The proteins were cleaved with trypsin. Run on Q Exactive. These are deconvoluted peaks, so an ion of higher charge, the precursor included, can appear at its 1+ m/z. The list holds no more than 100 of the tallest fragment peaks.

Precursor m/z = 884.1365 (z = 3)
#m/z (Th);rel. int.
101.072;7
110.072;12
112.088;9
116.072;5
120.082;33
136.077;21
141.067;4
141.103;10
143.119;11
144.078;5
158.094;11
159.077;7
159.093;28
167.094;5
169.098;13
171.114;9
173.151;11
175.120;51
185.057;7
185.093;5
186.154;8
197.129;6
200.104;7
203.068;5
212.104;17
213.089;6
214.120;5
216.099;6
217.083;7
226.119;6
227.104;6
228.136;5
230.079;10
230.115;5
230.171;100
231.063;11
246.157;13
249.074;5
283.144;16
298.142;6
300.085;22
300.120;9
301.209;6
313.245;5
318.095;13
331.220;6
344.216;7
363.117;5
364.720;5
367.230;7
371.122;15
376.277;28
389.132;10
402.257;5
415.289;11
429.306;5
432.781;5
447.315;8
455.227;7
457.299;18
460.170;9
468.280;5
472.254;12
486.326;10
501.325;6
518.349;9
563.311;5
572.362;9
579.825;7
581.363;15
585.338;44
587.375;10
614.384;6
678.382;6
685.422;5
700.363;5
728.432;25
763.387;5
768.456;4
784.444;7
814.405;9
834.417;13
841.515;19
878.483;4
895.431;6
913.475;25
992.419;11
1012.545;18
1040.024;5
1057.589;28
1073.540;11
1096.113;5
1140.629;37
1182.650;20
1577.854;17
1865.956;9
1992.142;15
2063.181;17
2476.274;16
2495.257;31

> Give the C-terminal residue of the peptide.
R, that is, arginine.

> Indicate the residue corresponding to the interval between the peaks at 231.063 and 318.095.
Difference 87.032, in line with serine (S) (residue mass 87.032).

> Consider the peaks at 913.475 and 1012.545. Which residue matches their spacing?
A difference of 99.070 is observed; it matches valine (V), residue mass 99.068.

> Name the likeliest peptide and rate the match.
DDSAAQAGK[+229.1629]PNALGLVVNDLPEAR
Certainty: confident, 99%

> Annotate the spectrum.
mz,ion
230.171,whole tag
175.120,y1
585.338,y5
913.475,y8
300.085,b3-H2O
1182.650,y11
1012.545,y9
212.104,internal SAA-H2O
1577.854,y15
2063.181,y18
2476.274,b23
1992.142,y17
371.122,b4-H2O
318.095,b3
246.157,y2
472.254,y4
231.063,b2
158.094,y1-NH3
1073.540,b9
486.326,internal AGK[+229.1629]
389.132,b4
460.170,b5
814.405,y7
112.088,R-NH3 immonium
101.072,Q immonium
455.227,y4-NH3
298.142,internal PEA
614.384,internal QAGK[+229.1629]
700.363,y6
203.068,a2
763.387,b14²⁺
563.311,y10²⁺
230.115,internal SAA
1096.113,y19²⁺